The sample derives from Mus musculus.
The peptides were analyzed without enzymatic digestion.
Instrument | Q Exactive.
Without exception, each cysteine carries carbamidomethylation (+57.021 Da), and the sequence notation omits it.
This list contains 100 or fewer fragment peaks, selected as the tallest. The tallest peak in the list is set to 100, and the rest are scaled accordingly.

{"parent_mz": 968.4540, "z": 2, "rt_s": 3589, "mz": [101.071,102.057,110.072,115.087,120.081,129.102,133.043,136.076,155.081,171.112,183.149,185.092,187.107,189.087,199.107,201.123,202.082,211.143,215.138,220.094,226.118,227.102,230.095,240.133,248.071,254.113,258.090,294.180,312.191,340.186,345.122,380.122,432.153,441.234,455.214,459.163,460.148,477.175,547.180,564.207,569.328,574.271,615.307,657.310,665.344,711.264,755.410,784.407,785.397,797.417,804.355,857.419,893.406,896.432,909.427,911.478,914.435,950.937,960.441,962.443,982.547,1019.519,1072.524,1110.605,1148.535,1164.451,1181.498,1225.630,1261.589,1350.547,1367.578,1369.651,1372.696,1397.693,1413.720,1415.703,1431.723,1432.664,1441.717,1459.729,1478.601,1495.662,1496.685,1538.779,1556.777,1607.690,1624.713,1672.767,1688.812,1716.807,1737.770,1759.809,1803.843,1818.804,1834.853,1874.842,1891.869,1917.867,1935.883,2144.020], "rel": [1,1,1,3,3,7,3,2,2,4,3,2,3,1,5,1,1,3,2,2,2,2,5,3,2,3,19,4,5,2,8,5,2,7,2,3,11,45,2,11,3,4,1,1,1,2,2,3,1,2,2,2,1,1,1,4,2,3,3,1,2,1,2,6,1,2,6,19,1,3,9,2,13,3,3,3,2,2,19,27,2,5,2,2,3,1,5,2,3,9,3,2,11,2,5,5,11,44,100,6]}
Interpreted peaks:
m/z 101.071: Imm-Q
m/z 120.081: Imm-F
m/z 133.043: Imm-C(cam)
m/z 171.112: a2
m/z 183.149: int PI-CO
m/z 185.092: int SP
m/z 199.107: b2
m/z 202.082: y2-H2O
m/z 211.143: int PI
m/z 220.094: y2
m/z 230.095: int PC-CO
m/z 248.071: int CS
m/z 258.090: int PC
m/z 294.180: b3-H2O
m/z 312.191: b3
m/z 340.186: int PIE
m/z 345.122: int SPC
m/z 380.122: y3
m/z 432.153: int SPCS
m/z 441.234: b4
m/z 459.163: y4-H2O
m/z 460.148: y4-NH3
m/z 477.175: y4
m/z 547.180: y5-NH3
m/z 564.207: y5
m/z 569.328: b5
m/z 755.410: b6
m/z 804.355: y13-NH3²⁺
m/z 982.547: b8
m/z 1110.605: b9
m/z 1181.498: y10
m/z 1225.630: b10
m/z 1350.547: y11-NH3
m/z 1367.578: y11
m/z 1372.696: b11
m/z 1441.717: b12-H2O
m/z 1459.729: b12
m/z 1495.662: y12
m/z 1538.779: b13-H2O
m/z 1556.777: b13
m/z 1607.690: y13-NH3
m/z 1624.713: y13
m/z 1688.812: a14
m/z 1716.807: b14
m/z 1803.843: b15
m/z 1834.853: y15
Candidate sequences:
#1 TPIEKWRAQDFSPCSN, 99%
Elemental formula: C84H126N24O27S | Precursor mass error: -0.5 ppm | Matched intensity: 53% | Bond coverage: 14 of 15 | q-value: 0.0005 | Source protein: Mucin-2 (Fcgbp, E9Q9C6) | Observed mass: 1934.893 Da